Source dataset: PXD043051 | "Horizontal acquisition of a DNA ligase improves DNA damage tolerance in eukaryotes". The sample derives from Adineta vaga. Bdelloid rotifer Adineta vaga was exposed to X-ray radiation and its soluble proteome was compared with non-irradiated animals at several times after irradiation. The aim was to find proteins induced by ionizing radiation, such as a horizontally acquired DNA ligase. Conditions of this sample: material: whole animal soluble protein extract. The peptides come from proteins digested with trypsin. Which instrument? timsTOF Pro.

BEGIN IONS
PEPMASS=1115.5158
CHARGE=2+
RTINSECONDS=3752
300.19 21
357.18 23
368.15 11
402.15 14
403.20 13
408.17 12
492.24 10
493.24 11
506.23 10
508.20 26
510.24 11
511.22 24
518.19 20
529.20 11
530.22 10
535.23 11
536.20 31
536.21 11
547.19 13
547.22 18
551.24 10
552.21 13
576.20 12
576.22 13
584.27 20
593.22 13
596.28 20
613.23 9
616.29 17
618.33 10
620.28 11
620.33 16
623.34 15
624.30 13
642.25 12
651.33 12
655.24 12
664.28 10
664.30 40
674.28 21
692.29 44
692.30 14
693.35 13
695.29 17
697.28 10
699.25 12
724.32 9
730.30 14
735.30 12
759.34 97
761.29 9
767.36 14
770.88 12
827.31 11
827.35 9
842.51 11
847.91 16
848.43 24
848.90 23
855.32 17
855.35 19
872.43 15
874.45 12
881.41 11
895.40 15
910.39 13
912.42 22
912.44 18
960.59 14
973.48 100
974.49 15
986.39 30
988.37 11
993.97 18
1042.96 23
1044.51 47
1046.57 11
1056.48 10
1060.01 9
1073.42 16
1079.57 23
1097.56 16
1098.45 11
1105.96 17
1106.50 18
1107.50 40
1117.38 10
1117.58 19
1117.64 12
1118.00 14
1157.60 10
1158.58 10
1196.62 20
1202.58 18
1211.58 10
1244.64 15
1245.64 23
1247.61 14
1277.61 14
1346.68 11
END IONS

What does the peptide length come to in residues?
20 residues long.

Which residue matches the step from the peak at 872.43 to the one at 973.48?
gap=101.05; residue=threonine (T); residue mass=101.05

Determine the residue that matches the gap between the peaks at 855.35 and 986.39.
The gap amounts to 131.04; the matching residue is methionine (M) at residue mass 131.04.

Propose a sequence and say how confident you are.
GGEYEGVYMSLATIHESQMK
Posterior probability: 99%

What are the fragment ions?
493.24	y4
759.34	y6
872.43	y7
973.48	y8
1044.51	y9
1157.60	y10
1244.64	y11
847.91	y15^2
912.44	y16^2
993.97	y17^2
536.20	b5
593.22	b6
692.29	b7
855.35	b8
986.39	b9
1073.42	b10
518.19	b5-18
674.28	b7-18
508.20	a5
664.30	a7
827.35	a8
1106.50	precursor-18^2
403.20	MSLA internal
1245.64	y11 M+1

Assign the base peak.
mz=973.48; ion=y8; description=the last 8 residues (TIHESQMK), charge 1+

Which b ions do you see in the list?
b5, b6, b7, b8, b9 and b10.